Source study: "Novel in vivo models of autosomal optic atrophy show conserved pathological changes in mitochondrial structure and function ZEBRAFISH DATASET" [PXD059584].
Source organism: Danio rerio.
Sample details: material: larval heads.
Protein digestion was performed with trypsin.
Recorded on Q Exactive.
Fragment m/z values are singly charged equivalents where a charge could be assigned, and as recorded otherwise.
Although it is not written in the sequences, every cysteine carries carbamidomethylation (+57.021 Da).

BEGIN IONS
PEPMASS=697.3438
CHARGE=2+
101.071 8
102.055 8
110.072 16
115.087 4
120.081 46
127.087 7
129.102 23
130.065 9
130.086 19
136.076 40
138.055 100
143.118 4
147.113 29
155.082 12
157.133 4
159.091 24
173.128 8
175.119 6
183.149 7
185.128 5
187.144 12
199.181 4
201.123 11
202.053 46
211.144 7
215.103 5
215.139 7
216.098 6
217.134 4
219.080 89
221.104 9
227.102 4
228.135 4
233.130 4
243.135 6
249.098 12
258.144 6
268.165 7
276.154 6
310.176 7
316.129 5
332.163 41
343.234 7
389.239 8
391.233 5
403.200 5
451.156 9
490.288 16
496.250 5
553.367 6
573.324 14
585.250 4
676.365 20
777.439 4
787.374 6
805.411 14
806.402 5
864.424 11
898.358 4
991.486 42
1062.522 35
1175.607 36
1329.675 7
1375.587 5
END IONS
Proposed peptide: AM(+15.99)LAWEWTLEK
Conf.: 99%
Monoisotopic mass: 1392.6748 Da | Explained intensity: 51% | Cleavages seen: 9 of 10 | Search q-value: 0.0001 | Organism: Danio rerio | Neutral mass: 1392.673 Da
Matched peaks:
  102.055 imm. E
  129.102 y(1)-H2O+
  130.086 y(1)-NH3+
  147.113 y(1)+
  155.082 b(2)-CH4SO+
  157.133 int(LA-CO)
  159.091 imm. W
  185.128 int(LA)
  187.144 int(TL-CO)
  215.139 int(TL)
  219.080 b(2)+
  243.135 int(LE)
  258.144 y(2)-H2O+
  268.165 b(3)-CH4SO+
  276.154 y(2)+
  316.129 int(WE)
  332.163 b(3)+
  389.239 y(3)+
  403.200 b(4)+
  490.288 y(4)+
  496.250 y(7)++
  676.365 y(5)+
  805.411 y(6)+
  991.486 y(7)+
  1062.522 y(8)+
  1175.607 y(9)+